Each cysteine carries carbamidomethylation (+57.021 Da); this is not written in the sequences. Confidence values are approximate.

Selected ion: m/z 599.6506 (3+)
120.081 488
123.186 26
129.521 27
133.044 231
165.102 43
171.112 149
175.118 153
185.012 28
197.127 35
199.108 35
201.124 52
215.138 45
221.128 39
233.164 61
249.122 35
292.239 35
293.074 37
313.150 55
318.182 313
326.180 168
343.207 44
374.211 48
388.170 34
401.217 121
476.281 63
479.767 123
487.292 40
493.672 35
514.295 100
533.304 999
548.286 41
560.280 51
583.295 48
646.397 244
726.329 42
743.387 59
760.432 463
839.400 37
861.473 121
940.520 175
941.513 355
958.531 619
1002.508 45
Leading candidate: LGFLTFCPTNLGTTVR (confidence 99%)
Elemental formula: C81H129N21O23S | Precursor error: +0.5 ppm | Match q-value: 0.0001
Fragment matches:
533.304 y5
958.531 y9
120.081 imm(F)
760.432 y7
941.513 y9-17
318.182 b3
646.397 y6
133.044 imm(C(cam))
940.520 y9-18
175.118 y1
171.112 b2
479.767 y9^2
861.473 y8
514.295 b5-18
476.281 y4
313.150 internal-PTN
201.124 internal-TV
215.138 internal-LT
221.128 internal-TF-28
839.400 b7
249.122 internal-TF
197.127 internal-LT-18
199.108 internal-PT

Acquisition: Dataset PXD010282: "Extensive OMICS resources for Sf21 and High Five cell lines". Species in the dataset: Spodoptera frugiperda and Trichoplusia ni. Recorded for this sample: strain: High Five; material: cells; extract: tryptic peptides, high pH reversed-phase prefractionated; method: MaxQuant Andromeda peak list, HCD FTMS. Peptides were generated by digestion with trypsin. Fragments with a clear isotope pattern were recalculated as singly charged ions.